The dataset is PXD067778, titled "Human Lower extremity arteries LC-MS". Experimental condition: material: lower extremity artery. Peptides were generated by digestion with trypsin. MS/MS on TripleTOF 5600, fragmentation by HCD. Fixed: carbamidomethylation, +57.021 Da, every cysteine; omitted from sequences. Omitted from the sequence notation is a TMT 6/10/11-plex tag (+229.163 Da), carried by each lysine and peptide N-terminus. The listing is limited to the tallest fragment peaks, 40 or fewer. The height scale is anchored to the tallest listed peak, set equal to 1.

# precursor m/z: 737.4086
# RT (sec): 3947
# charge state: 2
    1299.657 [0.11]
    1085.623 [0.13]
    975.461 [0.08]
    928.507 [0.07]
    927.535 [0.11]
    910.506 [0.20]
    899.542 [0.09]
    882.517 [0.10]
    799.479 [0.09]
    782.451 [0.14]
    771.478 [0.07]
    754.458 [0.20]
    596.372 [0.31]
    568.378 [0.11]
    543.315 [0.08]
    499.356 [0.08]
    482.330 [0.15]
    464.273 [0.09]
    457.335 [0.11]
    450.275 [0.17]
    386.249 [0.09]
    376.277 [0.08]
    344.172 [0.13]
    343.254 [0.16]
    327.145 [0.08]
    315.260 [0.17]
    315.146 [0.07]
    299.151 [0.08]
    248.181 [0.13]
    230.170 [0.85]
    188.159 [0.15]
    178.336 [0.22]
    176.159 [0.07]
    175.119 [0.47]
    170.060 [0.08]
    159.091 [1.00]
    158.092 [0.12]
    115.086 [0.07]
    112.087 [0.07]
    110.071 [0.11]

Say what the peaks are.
{"y1 +R": 175.119, "y6": 975.461, "b1 +L": 343.254, "b2 +R": 499.356, "b4 +NW": 799.479, "b5 +Q": 927.535, "b5++": 464.273, "y1-NH3": 158.092, "y2-NH3": 344.172, "b2-NH3": 482.330, "b3-NH3": 596.372, "b4-NH3": 782.451, "b5-NH3": 910.506, "a1": 315.260, "a4": 771.478, "a5": 899.542, "internal WQ": 315.146, "immonium R-NH3": 112.087, "immonium W": 159.091, "intact tag": 230.170}

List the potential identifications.
LRNWQWWR
ID confidence: 99%
Competing matches: none close

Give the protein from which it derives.
Myosin-11 (MYH11, P35749), residues 829 to 836 (not unique: other genes encoding it, 1).

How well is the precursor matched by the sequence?
Calculation gives m/z 737.4069, hence an error of +2.3 ppm.

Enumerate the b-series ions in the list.
b1, b2, b4 and b5.